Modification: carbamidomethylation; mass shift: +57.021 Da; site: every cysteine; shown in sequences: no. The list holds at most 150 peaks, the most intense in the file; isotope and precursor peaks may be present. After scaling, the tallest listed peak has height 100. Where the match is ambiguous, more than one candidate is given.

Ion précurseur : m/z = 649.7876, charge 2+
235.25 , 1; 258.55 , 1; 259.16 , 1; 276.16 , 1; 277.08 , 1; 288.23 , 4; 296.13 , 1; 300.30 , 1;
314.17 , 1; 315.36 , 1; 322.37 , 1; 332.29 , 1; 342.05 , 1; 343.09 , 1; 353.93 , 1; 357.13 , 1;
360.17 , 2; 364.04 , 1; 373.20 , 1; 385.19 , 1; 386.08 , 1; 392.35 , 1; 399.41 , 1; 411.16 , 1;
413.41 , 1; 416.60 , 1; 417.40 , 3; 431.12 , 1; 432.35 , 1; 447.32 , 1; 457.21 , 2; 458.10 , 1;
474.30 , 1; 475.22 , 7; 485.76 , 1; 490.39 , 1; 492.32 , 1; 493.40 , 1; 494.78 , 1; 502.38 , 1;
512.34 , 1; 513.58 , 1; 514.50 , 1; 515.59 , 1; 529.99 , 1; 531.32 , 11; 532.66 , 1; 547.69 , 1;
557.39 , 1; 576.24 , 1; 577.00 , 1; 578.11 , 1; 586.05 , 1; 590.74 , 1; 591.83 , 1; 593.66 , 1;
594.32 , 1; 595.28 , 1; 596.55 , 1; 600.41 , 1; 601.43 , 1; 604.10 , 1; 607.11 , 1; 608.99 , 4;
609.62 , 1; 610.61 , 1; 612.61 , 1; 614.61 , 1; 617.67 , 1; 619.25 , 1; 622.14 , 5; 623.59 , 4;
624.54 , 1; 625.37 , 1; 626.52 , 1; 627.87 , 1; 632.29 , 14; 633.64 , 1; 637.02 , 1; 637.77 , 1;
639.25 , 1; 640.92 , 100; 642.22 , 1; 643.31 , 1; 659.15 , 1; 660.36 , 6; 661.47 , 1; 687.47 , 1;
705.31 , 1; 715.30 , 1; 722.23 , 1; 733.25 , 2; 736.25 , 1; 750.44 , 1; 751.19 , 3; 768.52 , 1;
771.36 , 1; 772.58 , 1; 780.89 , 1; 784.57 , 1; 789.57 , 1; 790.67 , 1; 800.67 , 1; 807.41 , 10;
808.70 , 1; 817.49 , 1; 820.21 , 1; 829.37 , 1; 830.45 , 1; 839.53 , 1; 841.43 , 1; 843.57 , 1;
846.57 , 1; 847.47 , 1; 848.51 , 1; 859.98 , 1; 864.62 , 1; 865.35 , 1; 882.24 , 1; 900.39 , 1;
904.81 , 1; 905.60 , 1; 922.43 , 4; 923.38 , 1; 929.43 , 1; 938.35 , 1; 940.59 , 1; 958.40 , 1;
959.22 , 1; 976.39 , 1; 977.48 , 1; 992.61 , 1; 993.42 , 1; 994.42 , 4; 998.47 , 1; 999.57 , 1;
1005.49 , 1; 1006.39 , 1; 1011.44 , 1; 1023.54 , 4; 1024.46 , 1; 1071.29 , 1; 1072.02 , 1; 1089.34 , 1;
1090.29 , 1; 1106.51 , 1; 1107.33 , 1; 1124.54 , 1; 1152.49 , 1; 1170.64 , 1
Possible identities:
#1 QM(ox)TDFENELR 0.99
Modified residues: oxidation on M2; Formula: C53H83N15O21S; Calculated mass: 1297.5609 Da
What each peak is: 288.23: y2, 417.40: y3, 531.32: y4, 660.36: y5, 807.41: y6, 922.43: y7, 1023.54: y8, 475.22: b4-NH3, 622.14: b5-NH3, 751.19: b6-NH3, 994.42: b8-NH3, 640.92: precursor-H2O++, 661.47: y5 isotope, 923.38: y7 isotope, 1024.46: y8 isotope

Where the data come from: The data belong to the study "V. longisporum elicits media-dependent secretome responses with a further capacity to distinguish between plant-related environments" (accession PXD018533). The sample is from Verticillium longisporum. Sample details: strain: Vl43; material: culture supernatant (exoproteome); medium: simulated xylem medium; time: 4 days in test medium after 4 days pre-culture. Proteolytic enzyme: trypsin. Data were collected with CID fragmentation on LTQ Orbitrap Velos. Expect fragment mass errors of up to 0.5 m/z.